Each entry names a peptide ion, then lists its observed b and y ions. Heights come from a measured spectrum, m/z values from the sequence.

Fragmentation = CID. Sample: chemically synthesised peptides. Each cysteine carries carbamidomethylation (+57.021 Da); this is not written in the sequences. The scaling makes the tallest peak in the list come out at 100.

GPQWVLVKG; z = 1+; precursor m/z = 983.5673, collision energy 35
MZ=416.29|INT=2 = y4;MZ=469.22|INT=5 = b4;MZ=515.36|INT=3 = y5;MZ=568.29|INT=15 = b5
MZ=681.37|INT=37 = b6;MZ=701.43|INT=4 = y6;MZ=780.44|INT=100 = b7;MZ=829.49|INT=1 = y7
MZ=908.54|INT=8 = b8

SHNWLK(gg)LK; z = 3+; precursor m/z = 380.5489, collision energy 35
MZ=147.11|INT=6 = y1;MZ=225.10|INT=5 = b2;MZ=251.67|INT=5 = y3++;MZ=260.20|INT=34 = y2
MZ=263.11|INT=2 = b4++;MZ=308.21|INT=2 = y4++;MZ=319.66|INT=25 = b5++;MZ=339.14|INT=1 = b3
MZ=440.72|INT=38 = b6++;MZ=458.27|INT=3 = y6++;MZ=497.27|INT=7 = b7++;MZ=502.33|INT=100 = y3
MZ=525.22|INT=22 = b4;MZ=615.42|INT=2 = y4;MZ=638.30|INT=16 = b5

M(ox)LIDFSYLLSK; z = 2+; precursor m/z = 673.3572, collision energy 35
MZ=234.14|INT=9 = y2;MZ=261.13|INT=20 = b2;MZ=347.23|INT=8 = y3;MZ=374.21|INT=41 = b3
MZ=460.31|INT=8 = y4;MZ=489.24|INT=10 = b4;MZ=623.38|INT=10 = y5;MZ=636.31|INT=7 = b5
MZ=710.41|INT=21 = y6;MZ=723.34|INT=3 = b6;MZ=857.48|INT=24 = y7;MZ=886.40|INT=3 = b7
MZ=972.50|INT=100 = y8;MZ=999.49|INT=7 = b8;MZ=1085.59|INT=65 = y9;MZ=1112.57|INT=9 = b9
MZ=1198.67|INT=3 = y10;MZ=1199.60|INT=4 = b10

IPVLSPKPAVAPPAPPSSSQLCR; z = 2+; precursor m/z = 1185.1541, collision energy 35
MZ=423.30|INT=2 = b4;MZ=510.33|INT=4 = b5;MZ=648.82|INT=3 = y12++;MZ=718.44|INT=1 = b15++
MZ=735.48|INT=7 = b7;MZ=817.92|INT=3 = y16++;MZ=837.39|INT=2 = y7;MZ=881.97|INT=2 = y17++
MZ=903.57|INT=2 = b9;MZ=930.49|INT=17 = y18++;MZ=934.44|INT=2 = y8;MZ=961.54|INT=1 = b20++
MZ=974.01|INT=6 = y19++;MZ=1002.63|INT=11 = b10;MZ=1030.55|INT=14 = y20++;MZ=1031.49|INT=40 = y9
MZ=1073.67|INT=38 = b11;MZ=1080.09|INT=4 = y21++;MZ=1098.10|INT=1 = b22++;MZ=1102.53|INT=3 = y10
MZ=1128.61|INT=13 = y22++;MZ=1170.72|INT=4 = b12;MZ=1199.58|INT=7 = y11;MZ=1296.64|INT=100 = y12
MZ=1338.81|INT=14 = b14;MZ=1367.67|INT=33 = y13;MZ=1435.87|INT=1 = b15;MZ=1466.74|INT=7 = y14
MZ=1537.78|INT=2 = y15;MZ=1634.83|INT=43 = y16;MZ=1762.93|INT=2 = y17;MZ=1859.98|INT=13 = y18
MZ=1947.01|INT=3 = y19

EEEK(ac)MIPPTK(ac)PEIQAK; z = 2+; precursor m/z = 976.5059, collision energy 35
MZ=558.24|INT=1 = b4;MZ=685.39|INT=5 = y6;MZ=689.28|INT=5 = b5;MZ=802.37|INT=35 = b6
MZ=855.49|INT=3 = y7;MZ=903.45|INT=4 = b15++;MZ=911.98|INT=2 = y15++;MZ=1053.59|INT=1 = y9
MZ=1150.65|INT=100 = y10;MZ=1263.73|INT=4 = y11;MZ=1267.62|INT=5 = b10;MZ=1394.77|INT=1 = y12

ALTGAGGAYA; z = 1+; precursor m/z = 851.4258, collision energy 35
MZ=414.23|INT=2 = b5;MZ=438.20|INT=2 = y5;MZ=471.26|INT=4 = b6;MZ=509.24|INT=7 = y6
MZ=528.28|INT=5 = b7;MZ=566.26|INT=12 = y7;MZ=599.31|INT=48 = b8;MZ=667.30|INT=18 = y8
MZ=762.38|INT=100 = b9;MZ=780.39|INT=4 = y9

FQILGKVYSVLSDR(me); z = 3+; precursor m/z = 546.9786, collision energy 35
MZ=189.13|INT=14 = y1;MZ=252.64|INT=5 = y4++;MZ=276.13|INT=29 = b2;MZ=302.18|INT=12 = y5++
MZ=304.16|INT=6 = y2;MZ=345.69|INT=4 = y6++;MZ=389.22|INT=19 = b3;MZ=391.19|INT=40 = y3
MZ=393.75|INT=3 = b7++;MZ=427.22|INT=5 = y7++;MZ=475.28|INT=7 = b8++;MZ=502.30|INT=22 = b4
MZ=504.28|INT=46 = y4;MZ=518.79|INT=39 = b9++;MZ=540.81|INT=47 = y9++;MZ=559.32|INT=11 = b5
MZ=568.33|INT=15 = b10++;MZ=569.32|INT=18 = y10++;MZ=603.35|INT=15 = y5;MZ=624.87|INT=25 = b11++
MZ=625.86|INT=47 = y11++;MZ=668.39|INT=8 = b12++;MZ=682.40|INT=100 = y12++;MZ=687.42|INT=5 = b6
MZ=690.38|INT=11 = y6;MZ=725.90|INT=4 = b13++;MZ=746.43|INT=4 = y13++;MZ=786.49|INT=5 = b7
MZ=853.44|INT=2 = y7;MZ=949.55|INT=3 = b8;MZ=1036.58|INT=4 = b9;MZ=1135.65|INT=4 = b10

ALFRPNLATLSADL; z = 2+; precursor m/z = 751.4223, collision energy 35
MZ=247.13|INT=9 = y2;MZ=318.17|INT=4 = y3;MZ=405.20|INT=19 = y4;MZ=488.30|INT=22 = b4
MZ=492.78|INT=8 = b9++;MZ=518.28|INT=14 = y5;MZ=549.33|INT=21 = b10++;MZ=585.35|INT=3 = b5
MZ=592.84|INT=28 = b11++;MZ=619.33|INT=77 = y6;MZ=628.36|INT=29 = b12++;MZ=659.36|INT=6 = y12++
MZ=685.88|INT=100 = b13++;MZ=690.37|INT=8 = y7;MZ=699.39|INT=6 = b6;MZ=715.90|INT=2 = y13++
MZ=803.45|INT=2 = y8;MZ=812.48|INT=19 = b7;MZ=883.51|INT=49 = b8;MZ=984.56|INT=38 = b9
MZ=1014.55|INT=11 = y10;MZ=1097.65|INT=81 = b10;MZ=1170.65|INT=2 = y11;MZ=1184.68|INT=17 = b11
MZ=1255.72|INT=9 = b12;MZ=1370.74|INT=3 = b13

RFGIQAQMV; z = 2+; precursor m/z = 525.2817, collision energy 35
MZ=249.13|INT=14 = y2;MZ=304.18|INT=9 = b2;MZ=337.19|INT=1 = b6++;MZ=377.19|INT=3 = y3
MZ=401.22|INT=6 = b7++;MZ=448.22|INT=8 = y4;MZ=466.74|INT=100 = b8++;MZ=474.28|INT=6 = b4
MZ=576.28|INT=4 = y5;MZ=602.34|INT=9 = b5;MZ=673.38|INT=7 = b6;MZ=746.39|INT=10 = y7
MZ=801.44|INT=30 = b7;MZ=932.48|INT=8 = b8

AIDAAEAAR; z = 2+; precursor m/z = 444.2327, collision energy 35
MZ=175.12|INT=7 = y1;MZ=185.13|INT=25 = b2;MZ=246.16|INT=8 = y2;MZ=300.16|INT=17 = b3
MZ=317.19|INT=13 = y3;MZ=352.17|INT=4 = y7++;MZ=371.19|INT=16 = b4;MZ=408.71|INT=4 = y8++
MZ=517.27|INT=30 = y5;MZ=571.27|INT=8 = b6;MZ=588.31|INT=25 = y6;MZ=642.31|INT=6 = b7
MZ=703.34|INT=100 = y7;MZ=713.35|INT=4 = b8

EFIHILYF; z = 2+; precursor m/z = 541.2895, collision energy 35
MZ=166.09|INT=43 = y1;MZ=277.12|INT=4 = b2;MZ=329.15|INT=100 = y2;MZ=442.23|INT=4 = y3
MZ=458.75|INT=44 = b7++;MZ=476.77|INT=1 = y7++;MZ=527.26|INT=4 = b4;MZ=640.35|INT=3 = b5
MZ=692.38|INT=3 = y5;MZ=753.43|INT=53 = b6;MZ=805.46|INT=2 = y6;MZ=916.49|INT=77 = b7

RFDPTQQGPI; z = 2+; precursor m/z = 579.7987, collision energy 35
MZ=229.15|INT=51 = y2;MZ=286.18|INT=40 = y3;MZ=304.18|INT=9 = b2;MZ=414.23|INT=51 = y4
MZ=419.20|INT=69 = b3;MZ=465.73|INT=16 = b8++;MZ=514.25|INT=47 = b9++;MZ=516.26|INT=4 = b4
MZ=542.29|INT=19 = y5;MZ=617.30|INT=28 = b5;MZ=643.34|INT=3 = y6;MZ=740.39|INT=54 = y7
MZ=745.36|INT=100 = b6;MZ=855.42|INT=8 = y8;MZ=873.42|INT=85 = b7;MZ=930.44|INT=78 = b8
MZ=1027.50|INT=1 = b9